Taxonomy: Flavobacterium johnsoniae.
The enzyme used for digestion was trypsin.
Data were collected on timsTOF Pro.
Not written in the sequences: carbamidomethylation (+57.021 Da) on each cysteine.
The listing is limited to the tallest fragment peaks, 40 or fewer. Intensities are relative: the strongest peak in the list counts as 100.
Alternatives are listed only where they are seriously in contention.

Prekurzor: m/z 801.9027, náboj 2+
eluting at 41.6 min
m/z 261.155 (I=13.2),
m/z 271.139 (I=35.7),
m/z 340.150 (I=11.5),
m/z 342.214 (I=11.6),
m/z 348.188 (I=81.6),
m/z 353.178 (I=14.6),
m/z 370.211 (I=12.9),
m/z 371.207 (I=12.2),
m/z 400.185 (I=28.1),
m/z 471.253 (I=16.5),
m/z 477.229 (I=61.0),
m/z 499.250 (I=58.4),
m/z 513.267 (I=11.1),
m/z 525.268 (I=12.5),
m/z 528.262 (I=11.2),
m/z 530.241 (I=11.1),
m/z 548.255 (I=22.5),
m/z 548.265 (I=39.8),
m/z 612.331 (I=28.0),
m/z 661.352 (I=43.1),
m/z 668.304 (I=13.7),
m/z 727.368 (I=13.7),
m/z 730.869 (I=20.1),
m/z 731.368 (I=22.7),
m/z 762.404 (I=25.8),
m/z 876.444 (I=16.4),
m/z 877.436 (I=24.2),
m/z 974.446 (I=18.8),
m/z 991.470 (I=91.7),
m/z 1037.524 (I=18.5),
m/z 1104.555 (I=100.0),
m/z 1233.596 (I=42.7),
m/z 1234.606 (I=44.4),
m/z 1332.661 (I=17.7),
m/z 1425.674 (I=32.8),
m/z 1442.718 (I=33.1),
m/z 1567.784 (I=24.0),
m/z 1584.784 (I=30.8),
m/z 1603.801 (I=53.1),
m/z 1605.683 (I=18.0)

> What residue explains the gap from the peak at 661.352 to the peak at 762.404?
Measured gap 101.052 versus residue mass 101.048: a match to threonine (T).

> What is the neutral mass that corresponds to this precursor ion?
With 1.00728 as the proton mass, (m/z − 1.00728) × 2 = 1601.791 Da.

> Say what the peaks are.
261.155,y2
348.188,y3
477.229,y4
548.265,y5
661.352,y6
762.404,y7
876.444,y8
991.470,y9
1104.555,y10
1233.596,y11
1332.661,y12
730.869,y13^2
271.139,b3
370.211,b4
499.250,b5
612.331,b6
727.368,b7
974.446,y9-NH3
1442.718,y13-H2O
353.178,b4-NH3
1037.524,b10-H2O
342.214,a4
471.253,a5
731.368,y13^2 13C
1234.606,y11 13C

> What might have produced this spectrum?
AAQVELDNTLAESNK (prob. 99%)

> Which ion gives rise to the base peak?
At m/z 1104.555: y10, corresponding to the last 10 residues (LDNTLAESNK), charge 1+.

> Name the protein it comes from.
Serine--tRNA ligase (BKM63_05410, A0A1J7CL52), residues 41 to 55 (shared; other genes: 1).

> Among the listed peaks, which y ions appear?
y2, y3, y4, y5, y6, y7, y8, y9, y10, y11, y12 and y13.